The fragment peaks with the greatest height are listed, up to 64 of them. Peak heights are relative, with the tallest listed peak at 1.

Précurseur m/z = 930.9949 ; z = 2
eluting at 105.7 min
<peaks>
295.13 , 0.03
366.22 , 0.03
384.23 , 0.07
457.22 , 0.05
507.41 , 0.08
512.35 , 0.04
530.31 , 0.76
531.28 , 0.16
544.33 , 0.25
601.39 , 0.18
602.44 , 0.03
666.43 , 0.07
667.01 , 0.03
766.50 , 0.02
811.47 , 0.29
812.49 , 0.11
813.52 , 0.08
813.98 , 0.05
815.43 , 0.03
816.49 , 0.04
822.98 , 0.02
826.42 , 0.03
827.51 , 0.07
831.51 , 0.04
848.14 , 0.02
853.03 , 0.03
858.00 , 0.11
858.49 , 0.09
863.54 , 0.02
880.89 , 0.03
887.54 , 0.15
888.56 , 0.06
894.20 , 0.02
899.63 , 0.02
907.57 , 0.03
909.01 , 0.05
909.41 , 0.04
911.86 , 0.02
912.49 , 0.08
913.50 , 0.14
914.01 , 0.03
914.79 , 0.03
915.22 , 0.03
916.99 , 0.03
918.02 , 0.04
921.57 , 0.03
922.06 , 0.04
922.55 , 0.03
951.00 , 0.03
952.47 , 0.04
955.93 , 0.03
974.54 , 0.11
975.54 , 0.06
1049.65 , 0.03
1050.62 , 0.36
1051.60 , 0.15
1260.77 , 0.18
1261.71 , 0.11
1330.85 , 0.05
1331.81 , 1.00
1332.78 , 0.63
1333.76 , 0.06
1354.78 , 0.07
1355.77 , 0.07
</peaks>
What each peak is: 530.31 y6, 601.39 y7 +A, 811.47 y9 +PL, 974.54 y10 +Y, 1354.78 y14, 507.41 b2 +[iTRAQ8plex]-TT, 887.54 b6, 1050.62 b7 +Y, 1260.77 b9 +PL, 1331.81 b10 +A, 512.35 y6-H2O, 922.06 precursor-H2O++, 531.28 y6 isotope, 602.44 y7 isotope, 812.49 y9 isotope, 888.56 b6 isotope, 975.54 y10 isotope, 1051.60 b7 isotope, 1261.71 b9 isotope, 1332.78 b10 isotope
Sequences that fit: {"[iTRAQ8plex]-TTPPSVYPLAPGSAAQ": 0.70}
Neutral mass: 1859.975 Da

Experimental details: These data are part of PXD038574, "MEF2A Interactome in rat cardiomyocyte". The origin of the sample is Rattus norvegicus. The protease used was trypsin. Measured on Orbitrap Fusion (CID). Fragment m/z values are accurate only to about 0.5.